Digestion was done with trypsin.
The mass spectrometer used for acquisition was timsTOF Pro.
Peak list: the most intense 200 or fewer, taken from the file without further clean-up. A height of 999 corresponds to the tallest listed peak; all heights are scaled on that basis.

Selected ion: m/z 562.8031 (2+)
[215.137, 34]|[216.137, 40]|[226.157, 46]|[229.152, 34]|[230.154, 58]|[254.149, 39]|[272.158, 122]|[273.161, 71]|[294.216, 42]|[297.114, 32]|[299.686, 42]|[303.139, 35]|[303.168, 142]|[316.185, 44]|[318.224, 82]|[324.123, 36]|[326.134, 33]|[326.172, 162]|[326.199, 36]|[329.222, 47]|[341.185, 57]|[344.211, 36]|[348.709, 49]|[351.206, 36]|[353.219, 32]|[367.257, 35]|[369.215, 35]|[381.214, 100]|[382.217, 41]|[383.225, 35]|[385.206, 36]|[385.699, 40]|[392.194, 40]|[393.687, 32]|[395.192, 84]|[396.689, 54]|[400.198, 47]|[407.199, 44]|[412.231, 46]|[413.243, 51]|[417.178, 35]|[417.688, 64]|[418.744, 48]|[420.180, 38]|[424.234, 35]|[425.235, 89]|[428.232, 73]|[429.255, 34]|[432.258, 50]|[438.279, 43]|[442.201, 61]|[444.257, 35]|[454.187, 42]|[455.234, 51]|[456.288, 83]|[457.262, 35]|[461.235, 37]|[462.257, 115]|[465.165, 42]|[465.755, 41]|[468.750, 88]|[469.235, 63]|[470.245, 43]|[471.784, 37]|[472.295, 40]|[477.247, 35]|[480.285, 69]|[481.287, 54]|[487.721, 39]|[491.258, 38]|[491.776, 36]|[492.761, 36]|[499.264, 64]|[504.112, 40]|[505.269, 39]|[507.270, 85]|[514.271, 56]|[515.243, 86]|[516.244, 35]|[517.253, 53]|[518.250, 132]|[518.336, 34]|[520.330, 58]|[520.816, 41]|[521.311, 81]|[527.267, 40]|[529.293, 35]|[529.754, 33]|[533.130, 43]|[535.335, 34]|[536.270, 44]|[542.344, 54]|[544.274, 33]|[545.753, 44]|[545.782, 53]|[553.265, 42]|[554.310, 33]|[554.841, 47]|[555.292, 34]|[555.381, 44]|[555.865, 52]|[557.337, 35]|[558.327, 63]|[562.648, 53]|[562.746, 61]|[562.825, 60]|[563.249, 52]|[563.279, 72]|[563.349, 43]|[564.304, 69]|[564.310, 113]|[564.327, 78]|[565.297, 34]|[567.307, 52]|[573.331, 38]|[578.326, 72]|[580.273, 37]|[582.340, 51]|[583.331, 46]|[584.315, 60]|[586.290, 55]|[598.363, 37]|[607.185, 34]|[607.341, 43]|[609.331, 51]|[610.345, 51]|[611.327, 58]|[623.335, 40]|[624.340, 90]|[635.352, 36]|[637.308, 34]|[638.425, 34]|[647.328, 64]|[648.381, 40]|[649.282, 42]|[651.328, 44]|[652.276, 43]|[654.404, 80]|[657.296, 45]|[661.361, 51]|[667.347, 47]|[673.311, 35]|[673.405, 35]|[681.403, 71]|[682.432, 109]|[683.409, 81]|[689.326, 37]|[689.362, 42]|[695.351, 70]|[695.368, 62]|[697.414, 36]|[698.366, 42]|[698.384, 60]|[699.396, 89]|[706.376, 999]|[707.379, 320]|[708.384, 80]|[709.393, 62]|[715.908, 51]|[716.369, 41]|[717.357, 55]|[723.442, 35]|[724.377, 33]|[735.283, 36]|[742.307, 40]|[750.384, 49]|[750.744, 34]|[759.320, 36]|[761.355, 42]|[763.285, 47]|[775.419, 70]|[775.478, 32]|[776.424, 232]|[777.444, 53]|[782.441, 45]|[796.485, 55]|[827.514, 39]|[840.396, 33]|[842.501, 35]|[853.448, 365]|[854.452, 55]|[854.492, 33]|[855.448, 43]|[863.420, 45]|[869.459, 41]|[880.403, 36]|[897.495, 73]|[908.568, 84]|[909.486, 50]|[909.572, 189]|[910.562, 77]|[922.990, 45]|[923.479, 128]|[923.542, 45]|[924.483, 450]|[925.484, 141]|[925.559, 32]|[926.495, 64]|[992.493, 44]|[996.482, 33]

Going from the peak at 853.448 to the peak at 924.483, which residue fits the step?
Observed 71.035, residue mass 71.037, matched to alanine (A).

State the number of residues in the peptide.
The peptide has 10 residues.

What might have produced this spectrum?
* SLAFPEVSFK 99%

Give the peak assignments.
254.149: b3-H2O, 272.158: b3, 326.172: internal PEV, 381.214: y3, 382.217: y3+i, 480.285: y4, 609.331: y5, 689.362: y6-NH3, 706.376: y6, 707.379: y6+i, 708.384: y6+2i, 709.393: y6+3i, 853.448: y7, 854.452: y7+i, 855.448: y7+2i, 924.483: y8, 925.484: y8+i, 926.495: y8+2i

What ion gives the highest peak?
The peak at m/z 706.376 is assigned to y6, which represents the last 6 residues (PEVSFK), charge 1+.